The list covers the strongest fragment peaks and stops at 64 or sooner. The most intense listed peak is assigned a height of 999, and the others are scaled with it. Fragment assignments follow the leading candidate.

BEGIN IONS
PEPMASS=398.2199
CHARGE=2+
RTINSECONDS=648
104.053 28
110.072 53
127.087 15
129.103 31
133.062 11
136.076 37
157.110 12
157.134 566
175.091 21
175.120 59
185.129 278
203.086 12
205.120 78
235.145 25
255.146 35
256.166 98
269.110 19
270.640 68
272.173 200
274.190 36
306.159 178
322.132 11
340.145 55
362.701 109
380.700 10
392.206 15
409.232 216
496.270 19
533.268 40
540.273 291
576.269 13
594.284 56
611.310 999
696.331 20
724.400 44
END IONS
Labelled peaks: 611.310 [y5], 157.134 [a2], 540.273 [y4], 185.129 [b2], 409.232 [y3], 272.173 [y2], 306.159 [y5^2], 362.701 [y6^2], 256.166 [b3], 270.640 [y4^2], 175.120 [y1], 594.284 [y5-17], 340.145 [AMH internal], 110.072 [imm. H], 724.400 [y6], 255.146 [y2-17], 104.053 [imm. M], 175.091 [AM-28 internal], 269.110 [MH internal], 392.206 [y3-17], 203.086 [AM internal], 157.110 [y1-18]
Top hit: ALAMHPR, confident
Modifications: none
Backbone bonds with an ion: 6 of 6
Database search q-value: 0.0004
Protein match: Amino acid ABC transporter ATP-binding protein, PAAT family (TC 3.A.1.3.-) (SAMN02745219_03355, A0A1M6M7Z5)
Residues whose order the peaks leave open: none

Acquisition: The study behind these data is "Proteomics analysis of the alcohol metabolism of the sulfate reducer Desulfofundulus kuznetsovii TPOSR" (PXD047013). Sample: Desulfofundulus sp. TPOSR. The proteins underwent trypsin digestion. Acquired on Orbitrap Exploris 480 with HCD.